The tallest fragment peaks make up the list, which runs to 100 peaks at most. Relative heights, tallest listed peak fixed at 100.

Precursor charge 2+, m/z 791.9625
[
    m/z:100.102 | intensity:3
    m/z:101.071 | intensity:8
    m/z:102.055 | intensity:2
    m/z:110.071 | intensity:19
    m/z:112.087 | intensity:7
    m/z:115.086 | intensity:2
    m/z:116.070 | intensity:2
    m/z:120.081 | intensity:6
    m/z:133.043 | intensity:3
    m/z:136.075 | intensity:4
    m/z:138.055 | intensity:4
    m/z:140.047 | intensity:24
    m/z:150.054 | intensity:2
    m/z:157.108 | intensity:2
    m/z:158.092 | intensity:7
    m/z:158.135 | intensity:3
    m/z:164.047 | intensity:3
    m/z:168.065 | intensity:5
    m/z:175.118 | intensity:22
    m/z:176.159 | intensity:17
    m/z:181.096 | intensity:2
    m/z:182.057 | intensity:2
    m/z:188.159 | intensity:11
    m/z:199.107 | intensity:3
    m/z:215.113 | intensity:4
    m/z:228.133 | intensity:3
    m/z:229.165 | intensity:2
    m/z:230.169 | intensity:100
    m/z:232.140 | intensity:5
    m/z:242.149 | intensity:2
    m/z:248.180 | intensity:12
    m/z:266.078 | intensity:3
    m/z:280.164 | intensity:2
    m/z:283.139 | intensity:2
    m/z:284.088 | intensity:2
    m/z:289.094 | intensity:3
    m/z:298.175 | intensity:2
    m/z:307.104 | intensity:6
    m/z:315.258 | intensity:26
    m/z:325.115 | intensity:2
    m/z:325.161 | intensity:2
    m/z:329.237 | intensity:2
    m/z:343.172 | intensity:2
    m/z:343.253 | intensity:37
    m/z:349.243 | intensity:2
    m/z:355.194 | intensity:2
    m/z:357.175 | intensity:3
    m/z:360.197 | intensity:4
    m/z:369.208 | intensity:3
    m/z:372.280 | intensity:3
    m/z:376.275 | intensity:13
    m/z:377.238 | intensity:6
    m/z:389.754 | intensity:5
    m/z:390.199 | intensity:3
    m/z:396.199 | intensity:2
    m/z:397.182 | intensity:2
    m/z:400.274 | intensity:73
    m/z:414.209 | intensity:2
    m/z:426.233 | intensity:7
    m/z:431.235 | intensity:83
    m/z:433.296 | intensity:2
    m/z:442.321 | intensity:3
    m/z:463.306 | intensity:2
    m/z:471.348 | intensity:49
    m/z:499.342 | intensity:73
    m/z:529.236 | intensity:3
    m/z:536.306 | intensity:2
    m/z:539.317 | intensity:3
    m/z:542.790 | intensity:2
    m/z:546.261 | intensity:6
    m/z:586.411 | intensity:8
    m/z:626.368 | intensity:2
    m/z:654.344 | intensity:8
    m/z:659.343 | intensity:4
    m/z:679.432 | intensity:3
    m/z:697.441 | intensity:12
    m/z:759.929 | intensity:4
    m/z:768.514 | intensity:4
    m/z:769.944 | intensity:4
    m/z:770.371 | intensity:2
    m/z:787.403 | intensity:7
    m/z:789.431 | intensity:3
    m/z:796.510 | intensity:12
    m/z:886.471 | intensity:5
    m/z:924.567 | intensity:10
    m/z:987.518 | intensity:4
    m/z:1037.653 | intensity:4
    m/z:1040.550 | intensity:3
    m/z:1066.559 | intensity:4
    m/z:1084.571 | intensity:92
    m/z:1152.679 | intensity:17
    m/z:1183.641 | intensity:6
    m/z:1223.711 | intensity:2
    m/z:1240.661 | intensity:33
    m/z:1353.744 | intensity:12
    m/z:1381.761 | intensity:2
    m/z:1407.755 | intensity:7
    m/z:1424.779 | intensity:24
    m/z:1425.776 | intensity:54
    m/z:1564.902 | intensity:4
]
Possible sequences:
1. (tmt)-LGVPTVQLDAQGR | almost certain
PTMs: a TMT 6/10/11-plex tag on the N-terminus; Molecular formula: C66[13C]4H120N19[15N]O21; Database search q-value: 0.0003; Protein match: RNA helicase aquarius (NEMVEDRAFT_v1g172247, A7SMW5); Protein's organism: Nematostella vectensis; Order not shown by the fragments: none
Matched peaks: Imm-Q = 101.071; Imm-R-NH3 = 112.087; y1-H2O = 157.108; y1-NH3 = 158.092; y1 = 175.118; PT-H2O internal = 181.096; PT internal = 199.107; y2-NH3 = 215.113; VQ internal = 228.133; intact tag = 230.169; y2 = 232.140; QL internal = 242.149; VPT-H2O internal = 280.164; VPT internal = 298.175; a1 = 315.258; y3-NH3 = 343.172; b1 = 343.253; GVPT internal = 355.194; QLD internal = 357.175; y3 = 360.197; a2 = 372.280; b2 = 400.274; y4-NH3 = 414.209; PTVQ internal = 426.233; y4 = 431.235; a3 = 471.348; b3 = 499.342; y5-NH3 = 529.236; PTVQL internal = 539.317; y10 2+ = 542.790; y5 = 546.261; PTVQLD internal = 654.344; y6 = 659.343; b5-H2O = 679.432; b5 = 697.441; a6 = 768.514; y7-NH3 = 770.371; y7 = 787.403; b6 = 796.510; y8 = 886.471; b7 = 924.567; y9 = 987.518; b8 = 1037.653; y10-H2O = 1066.559; y10 = 1084.571; b9 = 1152.679; y11 = 1183.641; b10 = 1223.711; y12 = 1240.661

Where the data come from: The sample comes from Nematostella vectensis. Sample conditions: material: decellularized mesoglea (extracellular matrix). The protease used was trypsin. The data come from Q Exactive.